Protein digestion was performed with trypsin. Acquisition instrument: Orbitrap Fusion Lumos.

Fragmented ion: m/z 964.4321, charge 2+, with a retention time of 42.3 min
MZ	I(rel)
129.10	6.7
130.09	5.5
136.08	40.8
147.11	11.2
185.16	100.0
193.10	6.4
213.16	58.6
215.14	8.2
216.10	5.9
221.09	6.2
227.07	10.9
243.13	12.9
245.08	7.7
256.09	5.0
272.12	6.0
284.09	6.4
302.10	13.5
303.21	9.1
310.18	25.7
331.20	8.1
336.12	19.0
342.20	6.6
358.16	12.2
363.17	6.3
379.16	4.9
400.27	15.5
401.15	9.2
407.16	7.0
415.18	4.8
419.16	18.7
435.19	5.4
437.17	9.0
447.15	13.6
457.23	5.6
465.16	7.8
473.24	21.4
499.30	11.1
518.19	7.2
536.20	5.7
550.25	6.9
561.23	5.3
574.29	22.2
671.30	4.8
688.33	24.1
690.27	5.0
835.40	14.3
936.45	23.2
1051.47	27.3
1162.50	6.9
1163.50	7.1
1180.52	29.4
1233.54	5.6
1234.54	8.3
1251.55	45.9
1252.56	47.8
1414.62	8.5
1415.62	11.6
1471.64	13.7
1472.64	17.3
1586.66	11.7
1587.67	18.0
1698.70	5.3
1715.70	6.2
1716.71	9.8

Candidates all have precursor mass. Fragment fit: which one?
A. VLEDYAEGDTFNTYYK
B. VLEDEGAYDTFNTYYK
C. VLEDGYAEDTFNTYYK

Answer: C, VLEDGYAEDTFNTYYK.

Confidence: secure
Annotation: 147.11 y1; 310.18 y2; 473.24 y3; 574.29 y4; 688.33 y5; 835.40 y6; 936.45 y7; 1051.47 y8; 1180.52 y9; 1251.55 y10; 1414.62 y11; 1471.64 y12; 1586.66 y13; 1715.70 y14; 213.16 b2; 342.20 b3; 457.23 b4; 129.10 y1-18; 130.09 y1-17; 671.30 y5-17; 1162.50 y9-18; 1233.54 y10-18; 1234.54 y10-17; 185.16 a2; 193.10 GY-28 internal; 215.14 LE-28 internal; 216.10 NT internal; 221.09 GY internal; 227.07 ED-18 internal; 243.13 LE internal; 245.08 ED internal; 284.09 EDG-18 internal; 302.10 EDG internal; 336.12 DGY internal; 358.16 LED internal; 363.17 TFN internal; 379.16 NTY internal; 407.16 DGYA internal; 415.18 LEDG internal; 465.16 EDGY internal; 136.08 immonium Y; 1163.50 y9-18 13C; 1252.56 y10 13C; 1415.62 y11 13C; 1472.64 y12 13C; 1587.67 y13 13C; 1716.71 y14 13C